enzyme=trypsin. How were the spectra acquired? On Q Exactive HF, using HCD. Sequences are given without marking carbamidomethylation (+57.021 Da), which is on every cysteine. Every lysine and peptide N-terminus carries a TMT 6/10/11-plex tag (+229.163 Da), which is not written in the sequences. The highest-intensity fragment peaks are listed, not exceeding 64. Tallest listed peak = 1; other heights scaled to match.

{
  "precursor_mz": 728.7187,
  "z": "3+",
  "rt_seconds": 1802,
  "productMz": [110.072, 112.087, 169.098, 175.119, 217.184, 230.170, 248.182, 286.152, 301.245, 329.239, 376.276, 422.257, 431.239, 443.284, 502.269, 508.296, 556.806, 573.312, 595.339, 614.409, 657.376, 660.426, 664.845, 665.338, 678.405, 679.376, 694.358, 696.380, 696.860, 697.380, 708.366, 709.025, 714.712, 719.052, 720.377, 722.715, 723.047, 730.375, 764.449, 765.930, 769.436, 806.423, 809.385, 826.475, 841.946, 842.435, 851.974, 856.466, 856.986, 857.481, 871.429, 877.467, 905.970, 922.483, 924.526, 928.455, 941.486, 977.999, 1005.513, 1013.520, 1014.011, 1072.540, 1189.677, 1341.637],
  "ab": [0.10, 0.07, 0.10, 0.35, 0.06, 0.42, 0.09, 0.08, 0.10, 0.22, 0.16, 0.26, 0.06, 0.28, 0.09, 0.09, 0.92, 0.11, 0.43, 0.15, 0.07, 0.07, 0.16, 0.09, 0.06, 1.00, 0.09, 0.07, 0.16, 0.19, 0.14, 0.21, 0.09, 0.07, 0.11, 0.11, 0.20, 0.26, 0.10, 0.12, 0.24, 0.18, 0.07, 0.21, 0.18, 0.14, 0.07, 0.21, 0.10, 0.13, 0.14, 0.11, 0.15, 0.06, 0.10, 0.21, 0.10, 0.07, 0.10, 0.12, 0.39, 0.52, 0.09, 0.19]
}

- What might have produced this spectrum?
  VNPFRPGDSESPVAAGAQR (secure)

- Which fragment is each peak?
  - y1 +R, 175.119
- y4 +GAQ, 431.239
- y5 +A, 502.269
- y6 +A, 573.312
- y8 +PV, 769.436
- y9 +S, 856.466
- y11 +SE, 1072.540
- y14 +PGD, 1341.637
- y17^2 +PFR, 871.429
- y18^2 +N, 928.455
- b1 +V, 329.239
- b2 +N, 443.284
- b5^2 +PFR, 422.257
- b8^2 +PGD, 556.806
- b10^2 +SE, 664.845
- b11^2 +S, 708.366
- b13^2 +PV, 806.423
- b14^2 +A, 841.946
- b15^2 +A, 877.467
- b16^2 +G, 905.970
- b17^2 +A, 941.486
- b18^2 +Q, 1005.513
- y2-NH3, 286.152
- b5-NH3, 826.475
- a1, 301.245
- precursor-H2O^3, 722.715
- precursor-NH3^3, 723.047
- immonium R-NH3, 112.087
- intact tag, 230.170

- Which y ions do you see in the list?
  y1, y4, y5, y6, y8, y9, y11, y14, y17 and y18.

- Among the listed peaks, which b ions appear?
  b1, b2, b5, b8, b10, b11, b13, b14, b15, b16, b17 and b18.